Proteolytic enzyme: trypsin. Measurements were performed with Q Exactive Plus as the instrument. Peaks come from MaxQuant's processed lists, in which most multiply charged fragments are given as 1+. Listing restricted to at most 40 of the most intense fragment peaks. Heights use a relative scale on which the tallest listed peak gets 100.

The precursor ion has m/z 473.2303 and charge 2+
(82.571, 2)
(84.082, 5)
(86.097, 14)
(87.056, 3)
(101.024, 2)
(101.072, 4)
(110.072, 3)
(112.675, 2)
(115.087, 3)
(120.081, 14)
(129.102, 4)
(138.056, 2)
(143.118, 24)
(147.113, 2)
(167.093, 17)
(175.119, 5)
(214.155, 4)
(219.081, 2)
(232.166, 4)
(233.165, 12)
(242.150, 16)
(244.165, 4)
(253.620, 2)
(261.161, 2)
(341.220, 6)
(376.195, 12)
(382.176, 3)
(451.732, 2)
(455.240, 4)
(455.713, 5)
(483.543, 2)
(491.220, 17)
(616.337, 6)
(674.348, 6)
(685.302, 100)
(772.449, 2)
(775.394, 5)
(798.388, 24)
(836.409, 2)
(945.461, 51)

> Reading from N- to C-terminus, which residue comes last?
Arginine, R.

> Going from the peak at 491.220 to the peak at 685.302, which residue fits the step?
gap=194.082; residue=histidine (H) with carbamidomethylation; residue mass=194.080

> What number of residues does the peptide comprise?
It contains 7 residues.

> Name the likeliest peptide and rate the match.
{"FLH(cam)DSNR": "90%"}

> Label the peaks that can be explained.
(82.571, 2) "none"
(84.082, 5) "none"
(86.097, 14) "Imm-L/I"
(87.056, 3) "Imm-N"
(101.024, 2) "none"
(101.072, 4) "none"
(110.072, 3) "Imm-H"
(112.675, 2) "none"
(115.087, 3) "none"
(120.081, 14) "Imm-F"
(129.102, 4) "none"
(138.056, 2) "none"
(143.118, 24) "none"
(147.113, 2) "none"
(167.093, 17) "none"
(175.119, 5) "y(1)"
(214.155, 4) "none"
(219.081, 2) "none"
(232.166, 4) "none"
(233.165, 12) "a(2)"
(242.150, 16) "none"
(244.165, 4) "none"
(253.620, 2) "none"
(261.161, 2) "b(2)"
(341.220, 6) "none"
(376.195, 12) "y(3)"
(382.176, 3) "none"
(451.732, 2) "none"
(455.240, 4) "b(3)"
(455.713, 5) "none"
(483.543, 2) "none"
(491.220, 17) "y(4)"
(616.337, 6) "none"
(674.348, 6) "none"
(685.302, 100) "y(5)"
(772.449, 2) "none"
(775.394, 5) "none"
(798.388, 24) "y(6)"
(836.409, 2) "none"
(945.461, 51) "precursor"

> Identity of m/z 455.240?
Ion: b(3). m/z: 455.240. Corresponds to the first 3 residues (FLH), charge 1+.

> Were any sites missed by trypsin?
Count: 0.